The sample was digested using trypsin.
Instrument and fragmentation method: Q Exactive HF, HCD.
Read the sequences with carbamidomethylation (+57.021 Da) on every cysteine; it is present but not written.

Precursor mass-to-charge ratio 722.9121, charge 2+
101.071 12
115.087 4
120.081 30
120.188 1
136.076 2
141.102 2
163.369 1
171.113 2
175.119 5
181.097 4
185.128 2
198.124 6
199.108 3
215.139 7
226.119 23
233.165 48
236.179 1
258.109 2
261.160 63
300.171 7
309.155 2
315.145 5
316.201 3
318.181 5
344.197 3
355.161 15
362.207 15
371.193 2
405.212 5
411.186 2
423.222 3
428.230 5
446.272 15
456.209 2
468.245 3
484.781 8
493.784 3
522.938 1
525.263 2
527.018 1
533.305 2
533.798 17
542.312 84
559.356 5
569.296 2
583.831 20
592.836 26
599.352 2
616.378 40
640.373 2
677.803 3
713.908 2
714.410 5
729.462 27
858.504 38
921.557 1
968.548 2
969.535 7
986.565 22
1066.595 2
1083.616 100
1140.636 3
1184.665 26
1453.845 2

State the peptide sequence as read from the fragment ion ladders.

The precursor m/z of 722.9121 at charge 2+ translates to a neutral mass of 1443.810 Da.

y series, reading in from the C-terminus, initial value water plus a proton (19.018):
y1 175.119: +156.101 = R
y 446.272: +271.153 = a gap, not read here
y 559.356: +113.084 = L/I
y 616.378: +57.022 = G
y 729.462: +113.084 = L/I
y 858.504: +129.042 = E
y 986.565: +128.061 = Q
y 1083.616: +97.051 = P
y 1184.665: +101.049 = T
Difference between MH+ and the last y ion: 260.15 = a mass that would fit F + L/I

Take a proton (1.007) as the start and read the b series from the N-terminus:
b2 261.160: +260.153 = a mass that would fit F + L/I
b3 362.207: +101.047 = T

So far the sequence reads (260.153 Da)TPQELGL(271.153 Da)R, with masses in place of the unread parts. Mass does not tell L from I, so L stands for either.

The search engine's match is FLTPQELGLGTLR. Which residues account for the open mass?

260.153: FL, 260.152 by calculation
271.153: GTL, 271.153 by calculation
Total: 1443.809 Da calculated, 1443.810 Da from the precursor.

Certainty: 99%
Matched peaks:
101.071	imm Q
120.081	imm F
171.113	internal LG
175.119	y(1)
181.097	internal TP-H2O
198.124	internal PQ-CO
199.108	internal TP
215.139	internal LT
226.119	internal PQ
233.165	a(2)
258.109	internal QE
261.160	b(2)
344.197	b(3)-H2O
355.161	internal PQE
362.207	b(3)
371.193	internal QEL
446.272	y(4)
456.209	internal TPQE
468.245	internal PQEL
484.781	y(9)-H2O 2+
493.784	y(9) 2+
525.263	internal PQELG
533.305	y(10)-H2O 2+
533.798	y(10)-NH3 2+
542.312	y(10) 2+
559.356	y(5)
583.831	y(11)-H2O 2+
592.836	y(11) 2+
599.352	y(6)-NH3
616.378	y(6)
640.373	y(12)-H2O 2+
713.908	prec-H2O 2+
729.462	y(7)
858.504	y(8)
968.548	y(9)-H2O
969.535	y(9)-NH3
986.565	y(9)
1066.595	y(10)-NH3
1083.616	y(10)
1184.665	y(11)